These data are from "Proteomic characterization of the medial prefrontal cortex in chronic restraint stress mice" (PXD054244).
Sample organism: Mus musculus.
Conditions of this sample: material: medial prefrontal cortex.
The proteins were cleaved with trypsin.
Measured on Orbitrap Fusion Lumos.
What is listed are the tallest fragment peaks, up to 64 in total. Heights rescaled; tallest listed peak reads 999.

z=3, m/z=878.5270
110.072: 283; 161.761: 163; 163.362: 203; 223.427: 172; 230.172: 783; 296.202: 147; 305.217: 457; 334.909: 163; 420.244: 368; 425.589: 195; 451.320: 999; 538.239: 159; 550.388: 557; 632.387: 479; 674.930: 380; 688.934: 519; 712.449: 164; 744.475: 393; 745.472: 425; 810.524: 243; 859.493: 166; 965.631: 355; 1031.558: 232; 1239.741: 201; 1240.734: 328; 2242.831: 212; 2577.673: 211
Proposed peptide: (tmtpro)-DIK(tmtpro)PSNLLLGDDGHVK(tmtpro) 0.99
PTMs: a TMTpro tag on the N-terminus, a TMTpro tag on K3 and a TMTpro tag on K16
Elemental formula: C99[13C]21H200N24[15N]6O34
Monoisotopic mass: 2632.5370 Da
Error: +8.4 ppm
Cleavages seen: 10 of 15
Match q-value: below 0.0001
Source protein: Calcium/calmodulin-dependent protein kinase kinase 1 (Camkk1, Q8VBY2)
Observed mass: 2632.559 Da
Stretches of unproven order: I2-K3, P4-N6, G10-D11, G13-H14
Peak annotations: 451.320 [y1+] | 550.388 [y2+] | 744.475 [y4+] | 859.493 [y5+] | 1031.558 [y7+] | 420.244 [b1+] | 965.631 [b3+] | 632.387 [b6++] | 688.934 [b7++] | 745.472 [b8++] | 110.072 [Imm-H] | 305.217 [cleaved tag]